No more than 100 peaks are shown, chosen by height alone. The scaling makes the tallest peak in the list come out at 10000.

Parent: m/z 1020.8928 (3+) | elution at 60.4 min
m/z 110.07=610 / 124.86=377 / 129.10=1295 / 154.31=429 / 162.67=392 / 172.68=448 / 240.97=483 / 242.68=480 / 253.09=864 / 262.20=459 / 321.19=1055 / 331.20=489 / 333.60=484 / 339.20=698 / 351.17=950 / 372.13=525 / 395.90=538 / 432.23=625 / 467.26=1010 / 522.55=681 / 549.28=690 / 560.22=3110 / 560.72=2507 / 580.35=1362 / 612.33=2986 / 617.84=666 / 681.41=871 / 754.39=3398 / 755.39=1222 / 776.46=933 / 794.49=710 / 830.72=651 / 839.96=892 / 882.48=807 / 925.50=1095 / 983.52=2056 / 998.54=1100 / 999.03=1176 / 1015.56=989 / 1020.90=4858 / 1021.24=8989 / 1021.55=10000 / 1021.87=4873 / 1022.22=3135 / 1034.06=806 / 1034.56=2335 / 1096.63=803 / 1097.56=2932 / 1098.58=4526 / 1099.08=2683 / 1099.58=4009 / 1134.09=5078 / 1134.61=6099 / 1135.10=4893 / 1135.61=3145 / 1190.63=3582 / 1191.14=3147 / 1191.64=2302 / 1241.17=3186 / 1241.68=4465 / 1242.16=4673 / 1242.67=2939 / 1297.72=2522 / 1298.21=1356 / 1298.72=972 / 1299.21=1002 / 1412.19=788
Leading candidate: [Gln->pyro-Glu]-QKVQLTIAEAFGISASSLHLTKPTFFSR - 90%
Mods: cyclisation to pyroglutamate on the N-terminus | Elemental formula: C141H222N36O40 | Calculated monoisotopic mass: 3059.6444 Da | Precursor error: +4.0 ppm | From protein: 2-oxoglutarate and iron-dependent oxygenase domain-containing protein 3 (OGFOD3, Q6PK18) | Protein positions: 186-213 | Species: Homo sapiens | Measured neutral mass: 3059.657 Da | Order not fixed by the main ion series: Q1-V3, F11-I13, S14-H19, P23-R28
Explained peaks: {"110.07": "immonium H", "321.19": "b3-H2O+", "339.20": "b3+", "467.26": "b4+", "580.35": "b5+", "681.41": "b6+", "754.39": "y6+", "755.39": "y6+ M+1", "776.46": "b7-H2O+", "794.49": "b7+", "839.96": "y15++", "882.48": "y7+", "983.52": "y8+", "998.54": "y18++", "1020.90": "precursor+++", "1021.24": "precursor+++ M+1", "1034.06": "y19++", "1096.63": "y9+", "1098.58": "y20++", "1099.08": "y20++ M+1", "1099.58": "y20++ M+2", "1134.09": "y21++", "1190.63": "y22++", "1191.14": "y22++ M+1", "1191.64": "y22++ M+2", "1241.17": "y23++", "1241.68": "y23++ M+1", "1297.72": "y24++"}

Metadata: The sample comes from Homo sapiens. Digestion of the proteins employed trypsin. Peptide fragmentation: HCD.